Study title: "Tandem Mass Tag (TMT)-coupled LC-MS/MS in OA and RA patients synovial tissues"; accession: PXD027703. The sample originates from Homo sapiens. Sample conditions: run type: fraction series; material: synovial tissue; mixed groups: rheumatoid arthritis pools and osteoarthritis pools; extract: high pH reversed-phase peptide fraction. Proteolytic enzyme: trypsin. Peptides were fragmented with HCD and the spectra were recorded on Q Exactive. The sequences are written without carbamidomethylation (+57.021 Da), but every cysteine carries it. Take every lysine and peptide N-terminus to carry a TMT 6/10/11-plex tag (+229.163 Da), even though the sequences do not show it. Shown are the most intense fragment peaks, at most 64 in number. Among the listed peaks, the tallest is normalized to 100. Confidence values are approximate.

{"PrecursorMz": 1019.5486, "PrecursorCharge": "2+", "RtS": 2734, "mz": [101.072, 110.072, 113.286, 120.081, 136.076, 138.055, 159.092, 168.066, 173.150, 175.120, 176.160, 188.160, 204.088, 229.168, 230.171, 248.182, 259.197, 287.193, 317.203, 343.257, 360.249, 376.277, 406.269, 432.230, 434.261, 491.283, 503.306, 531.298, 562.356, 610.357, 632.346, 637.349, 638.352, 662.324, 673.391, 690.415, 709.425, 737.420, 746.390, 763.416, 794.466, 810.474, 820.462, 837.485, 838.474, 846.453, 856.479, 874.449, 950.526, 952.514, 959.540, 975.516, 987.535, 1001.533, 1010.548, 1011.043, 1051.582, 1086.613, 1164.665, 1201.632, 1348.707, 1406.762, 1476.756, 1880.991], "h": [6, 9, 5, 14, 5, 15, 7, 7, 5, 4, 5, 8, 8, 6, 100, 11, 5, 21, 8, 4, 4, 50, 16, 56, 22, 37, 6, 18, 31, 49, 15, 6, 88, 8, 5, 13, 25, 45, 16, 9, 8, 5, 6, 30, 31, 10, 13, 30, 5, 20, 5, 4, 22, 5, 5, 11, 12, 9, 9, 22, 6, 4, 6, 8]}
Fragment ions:
101.072 → immonium Q
120.081 → immonium F
159.092 → immonium W
230.171 → whole tag
317.203 → b1
376.277 → y1
432.230 → b2
503.306 → a3
531.298 → b3
562.356 → y2
632.346 → b4
638.352 → y8-NH3²⁺
673.391 → y3-NH3
690.415 → y3
746.390 → b5
820.462 → y4-NH3
837.485 → y4
846.453 → a6
874.449 → b6
952.514 → y5
959.540 → a7
987.535 → b7
1010.548 → prec-H2O²⁺
1011.043 → prec-NH3²⁺
1051.582 → y6
1164.665 → y7
1201.632 → b9
1348.707 → b10
1406.762 → y9
1476.756 → b11
Call: SDVTNQLVDFQWK, strong
Molecular formula: C87[13C]8H146N20[15N]2O27
Mass error: -5.4 ppm
Backbone bonds with an ion: 12 of 12
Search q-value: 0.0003
Taxon: Homo sapiens